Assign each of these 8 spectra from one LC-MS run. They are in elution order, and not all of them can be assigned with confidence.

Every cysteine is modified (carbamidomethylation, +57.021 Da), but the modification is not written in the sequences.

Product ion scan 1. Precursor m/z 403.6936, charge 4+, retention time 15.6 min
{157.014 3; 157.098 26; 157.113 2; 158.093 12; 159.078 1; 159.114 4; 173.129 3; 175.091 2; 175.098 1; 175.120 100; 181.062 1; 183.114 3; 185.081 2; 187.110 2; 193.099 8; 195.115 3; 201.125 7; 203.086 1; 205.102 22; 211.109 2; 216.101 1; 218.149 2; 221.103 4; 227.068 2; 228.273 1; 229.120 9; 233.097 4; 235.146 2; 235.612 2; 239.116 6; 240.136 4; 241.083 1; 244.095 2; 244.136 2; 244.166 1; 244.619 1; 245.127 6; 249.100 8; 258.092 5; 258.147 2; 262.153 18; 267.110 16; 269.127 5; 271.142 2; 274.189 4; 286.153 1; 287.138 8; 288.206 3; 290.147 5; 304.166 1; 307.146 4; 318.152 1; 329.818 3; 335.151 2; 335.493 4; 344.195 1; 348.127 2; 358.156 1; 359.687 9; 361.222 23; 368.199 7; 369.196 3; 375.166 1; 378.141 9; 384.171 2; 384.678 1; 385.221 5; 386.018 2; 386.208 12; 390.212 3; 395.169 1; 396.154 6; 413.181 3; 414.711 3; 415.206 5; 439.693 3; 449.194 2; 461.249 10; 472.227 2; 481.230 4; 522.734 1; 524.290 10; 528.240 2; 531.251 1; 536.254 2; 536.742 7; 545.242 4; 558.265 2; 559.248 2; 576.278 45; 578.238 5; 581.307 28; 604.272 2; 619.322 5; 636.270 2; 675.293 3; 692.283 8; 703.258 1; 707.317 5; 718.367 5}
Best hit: unassigned
Measured neutral mass: 1610.745 Da

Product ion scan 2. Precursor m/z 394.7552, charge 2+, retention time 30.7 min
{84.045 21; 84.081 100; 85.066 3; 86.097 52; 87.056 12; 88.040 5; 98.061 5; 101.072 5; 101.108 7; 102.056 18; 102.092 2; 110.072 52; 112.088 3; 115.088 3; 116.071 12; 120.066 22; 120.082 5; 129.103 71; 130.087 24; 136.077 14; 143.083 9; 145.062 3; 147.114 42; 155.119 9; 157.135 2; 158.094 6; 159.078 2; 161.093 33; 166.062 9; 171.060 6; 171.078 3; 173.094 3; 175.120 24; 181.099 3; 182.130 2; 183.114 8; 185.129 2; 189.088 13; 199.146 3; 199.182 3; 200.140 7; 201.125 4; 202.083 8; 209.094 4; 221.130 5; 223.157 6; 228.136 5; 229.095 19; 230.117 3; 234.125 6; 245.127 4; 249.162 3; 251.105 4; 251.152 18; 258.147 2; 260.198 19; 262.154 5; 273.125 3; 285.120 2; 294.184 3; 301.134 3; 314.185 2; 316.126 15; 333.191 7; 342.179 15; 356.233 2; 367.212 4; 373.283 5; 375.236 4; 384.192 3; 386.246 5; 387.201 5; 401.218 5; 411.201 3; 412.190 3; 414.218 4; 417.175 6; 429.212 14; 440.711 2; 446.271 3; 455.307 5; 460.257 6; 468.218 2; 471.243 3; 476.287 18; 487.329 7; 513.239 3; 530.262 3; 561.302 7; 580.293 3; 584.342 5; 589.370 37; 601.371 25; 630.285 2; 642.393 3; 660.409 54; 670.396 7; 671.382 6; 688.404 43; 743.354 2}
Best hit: no confident match
Measured neutral mass: 787.496 Da

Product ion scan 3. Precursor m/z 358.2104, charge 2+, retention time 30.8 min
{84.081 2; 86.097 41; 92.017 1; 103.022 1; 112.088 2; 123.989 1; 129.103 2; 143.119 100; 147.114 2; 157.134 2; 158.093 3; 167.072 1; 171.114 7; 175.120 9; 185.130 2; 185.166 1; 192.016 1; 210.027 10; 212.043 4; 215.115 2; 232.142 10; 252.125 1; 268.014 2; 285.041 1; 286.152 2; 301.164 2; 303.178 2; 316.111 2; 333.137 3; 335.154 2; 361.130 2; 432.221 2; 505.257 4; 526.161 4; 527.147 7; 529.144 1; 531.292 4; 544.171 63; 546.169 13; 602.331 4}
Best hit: IAVEAGR - 95%
Calculated mass: 714.4024 Da | Mass error: +5.3 ppm | Measured neutral mass: 714.406 Da
Peak annotations: 86.097 Imm-L/I, 112.088 Imm-R-NH3, 157.134 a(2), 158.093 y(1)-NH3, 175.120 y(1), 185.130 b(2), 215.115 y(2)-NH3, 232.142 y(2), 286.152 y(3)-NH3, 303.178 y(3), 432.221 y(4), 531.292 y(5), 602.331 y(6)

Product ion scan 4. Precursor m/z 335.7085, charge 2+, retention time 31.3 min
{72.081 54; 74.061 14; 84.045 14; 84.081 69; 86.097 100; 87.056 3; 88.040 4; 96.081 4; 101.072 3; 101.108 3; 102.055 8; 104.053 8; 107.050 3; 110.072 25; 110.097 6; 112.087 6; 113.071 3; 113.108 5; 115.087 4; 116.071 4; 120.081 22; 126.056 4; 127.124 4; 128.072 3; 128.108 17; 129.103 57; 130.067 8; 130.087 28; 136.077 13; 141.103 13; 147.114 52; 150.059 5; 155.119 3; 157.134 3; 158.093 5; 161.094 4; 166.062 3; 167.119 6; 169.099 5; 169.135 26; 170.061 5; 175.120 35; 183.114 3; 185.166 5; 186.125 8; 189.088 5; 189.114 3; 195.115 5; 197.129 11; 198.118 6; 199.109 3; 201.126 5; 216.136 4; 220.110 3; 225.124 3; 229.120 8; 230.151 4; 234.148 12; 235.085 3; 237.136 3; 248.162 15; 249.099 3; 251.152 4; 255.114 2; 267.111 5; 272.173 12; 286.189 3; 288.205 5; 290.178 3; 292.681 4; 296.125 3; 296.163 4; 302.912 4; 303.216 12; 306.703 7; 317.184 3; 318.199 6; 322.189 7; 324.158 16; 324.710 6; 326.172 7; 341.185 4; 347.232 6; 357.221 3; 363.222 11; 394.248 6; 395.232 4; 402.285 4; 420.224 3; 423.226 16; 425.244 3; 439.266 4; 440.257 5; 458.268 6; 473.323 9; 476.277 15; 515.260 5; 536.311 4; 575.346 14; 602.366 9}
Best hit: unassigned
Measured neutral mass: 669.402 Da

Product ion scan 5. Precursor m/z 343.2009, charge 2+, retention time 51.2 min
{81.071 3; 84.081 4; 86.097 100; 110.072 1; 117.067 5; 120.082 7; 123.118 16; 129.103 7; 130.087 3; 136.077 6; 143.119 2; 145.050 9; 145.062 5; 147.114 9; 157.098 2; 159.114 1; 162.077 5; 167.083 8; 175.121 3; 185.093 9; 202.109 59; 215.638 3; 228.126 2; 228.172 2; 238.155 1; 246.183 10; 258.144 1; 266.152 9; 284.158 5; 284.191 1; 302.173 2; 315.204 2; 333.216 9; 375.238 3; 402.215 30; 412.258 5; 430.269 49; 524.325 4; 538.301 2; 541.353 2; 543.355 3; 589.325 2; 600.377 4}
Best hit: no peptide assigned
Measured neutral mass: 684.387 Da

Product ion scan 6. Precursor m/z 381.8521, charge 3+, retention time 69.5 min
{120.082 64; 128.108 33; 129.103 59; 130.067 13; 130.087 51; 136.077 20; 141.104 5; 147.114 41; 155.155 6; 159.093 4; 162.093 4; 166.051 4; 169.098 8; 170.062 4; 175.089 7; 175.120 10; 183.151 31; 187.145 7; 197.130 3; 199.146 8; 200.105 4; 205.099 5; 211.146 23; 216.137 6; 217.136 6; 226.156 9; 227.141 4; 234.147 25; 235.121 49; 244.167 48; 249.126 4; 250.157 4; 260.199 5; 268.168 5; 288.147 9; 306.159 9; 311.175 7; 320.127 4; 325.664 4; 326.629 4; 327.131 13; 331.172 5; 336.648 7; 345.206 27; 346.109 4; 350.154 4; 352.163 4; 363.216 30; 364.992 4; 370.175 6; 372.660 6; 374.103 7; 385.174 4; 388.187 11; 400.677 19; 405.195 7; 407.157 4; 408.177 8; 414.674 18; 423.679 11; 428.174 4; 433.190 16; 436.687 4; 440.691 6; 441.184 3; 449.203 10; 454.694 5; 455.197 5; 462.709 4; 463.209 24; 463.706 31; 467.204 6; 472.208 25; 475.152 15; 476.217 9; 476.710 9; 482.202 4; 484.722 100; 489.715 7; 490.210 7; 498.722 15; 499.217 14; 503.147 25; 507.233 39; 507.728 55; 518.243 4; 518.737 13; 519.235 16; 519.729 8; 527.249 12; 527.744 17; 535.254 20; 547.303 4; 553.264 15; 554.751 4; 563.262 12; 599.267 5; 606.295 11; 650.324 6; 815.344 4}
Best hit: not identified
Measured neutral mass: 1142.534 Da

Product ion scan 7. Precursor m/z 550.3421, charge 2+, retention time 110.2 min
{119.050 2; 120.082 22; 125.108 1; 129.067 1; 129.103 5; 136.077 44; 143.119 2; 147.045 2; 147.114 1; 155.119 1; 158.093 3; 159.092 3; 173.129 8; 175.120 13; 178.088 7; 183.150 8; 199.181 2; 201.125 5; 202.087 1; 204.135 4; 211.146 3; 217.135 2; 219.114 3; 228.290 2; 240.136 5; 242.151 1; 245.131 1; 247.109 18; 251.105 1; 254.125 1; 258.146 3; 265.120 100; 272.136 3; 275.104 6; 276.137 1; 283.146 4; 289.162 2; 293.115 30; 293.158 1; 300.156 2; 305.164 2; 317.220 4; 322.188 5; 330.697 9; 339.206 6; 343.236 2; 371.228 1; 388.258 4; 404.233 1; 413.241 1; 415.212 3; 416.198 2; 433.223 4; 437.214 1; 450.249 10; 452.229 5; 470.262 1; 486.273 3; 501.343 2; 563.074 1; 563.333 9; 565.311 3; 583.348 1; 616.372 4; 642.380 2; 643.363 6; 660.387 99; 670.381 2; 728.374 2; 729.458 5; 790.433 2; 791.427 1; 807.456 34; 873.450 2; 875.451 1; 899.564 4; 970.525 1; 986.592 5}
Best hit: VASLLERRR - 40%
Measured neutral mass: 1098.670 Da
Peak annotations: 143.119 a(2), 158.093 y(1)-NH3, 175.120 y(1), 240.136 b(3)-H2O, 258.146 b(3), 343.236 a(4), 371.228 b(4), 616.372 y(4), 729.458 y(5)

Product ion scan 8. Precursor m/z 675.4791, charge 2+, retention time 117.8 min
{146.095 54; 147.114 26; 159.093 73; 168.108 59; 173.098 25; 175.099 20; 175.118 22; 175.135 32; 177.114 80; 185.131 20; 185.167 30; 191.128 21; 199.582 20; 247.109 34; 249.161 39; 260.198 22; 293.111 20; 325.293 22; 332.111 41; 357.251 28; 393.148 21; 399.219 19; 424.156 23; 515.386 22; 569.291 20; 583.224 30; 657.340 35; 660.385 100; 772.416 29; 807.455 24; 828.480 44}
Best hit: unknown
Measured neutral mass: 1348.944 Da

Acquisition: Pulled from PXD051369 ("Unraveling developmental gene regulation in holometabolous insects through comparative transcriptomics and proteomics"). The sample was obtained from Bombyx mori. Proteolytic enzyme: trypsin. Spectra from Orbitrap Exploris 480, fragmentation method HCD.